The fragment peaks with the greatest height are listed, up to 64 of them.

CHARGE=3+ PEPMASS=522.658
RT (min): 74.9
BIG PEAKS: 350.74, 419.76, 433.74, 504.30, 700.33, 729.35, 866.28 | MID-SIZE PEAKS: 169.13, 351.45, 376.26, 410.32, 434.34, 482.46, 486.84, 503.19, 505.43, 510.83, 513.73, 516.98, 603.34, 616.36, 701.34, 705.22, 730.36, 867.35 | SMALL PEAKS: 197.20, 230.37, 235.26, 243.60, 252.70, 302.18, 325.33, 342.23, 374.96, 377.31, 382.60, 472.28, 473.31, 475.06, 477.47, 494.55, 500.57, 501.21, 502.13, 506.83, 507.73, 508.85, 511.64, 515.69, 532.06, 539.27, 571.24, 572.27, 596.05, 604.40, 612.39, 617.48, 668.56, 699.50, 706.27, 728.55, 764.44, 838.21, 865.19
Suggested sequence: [TMT6plex]-IC[Carbamidomethyl]LLHPVQK[TMT6plex] (99%)
Matched intensity: 59% | Organism: Homo sapiens | Residues whose order the peaks leave open: none
Explained peaks: 376.26 (y1) | 504.30 (y2) | 603.34 (y3) | 302.18 (y3++) | 700.33 (y4) | 350.74 (y4++) | 612.39 (y8++) | 503.19 (b2) | 616.36 (b3) | 729.35 (b4) | 433.74 (b5++) | 482.46 (b6++) | 596.05 (b8++) | 532.06 (b7++ or y7++) | 516.98 (prec-H2O+++) | 377.31 (y1 iso1) | 505.43 (y2 iso1) | 604.40 (y3 iso1) | 617.48 (b3 iso1) | 701.34 (y4 iso1) | 730.36 (b4 iso1)

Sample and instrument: Organism: Homo sapiens. Recorded for this sample: run type: fraction series; material: hiPSC-derived pancreatic endocrine cells and adult pancreatic islets (mixed in TMT pool); extract: basic pH reversed-phase peptide fraction. The peptides come from proteins digested with trypsin. The instrument was Orbitrap Fusion, and the fragmentation method was CID. Fragments were measured at unit resolution, so match them within 0.5 m/z.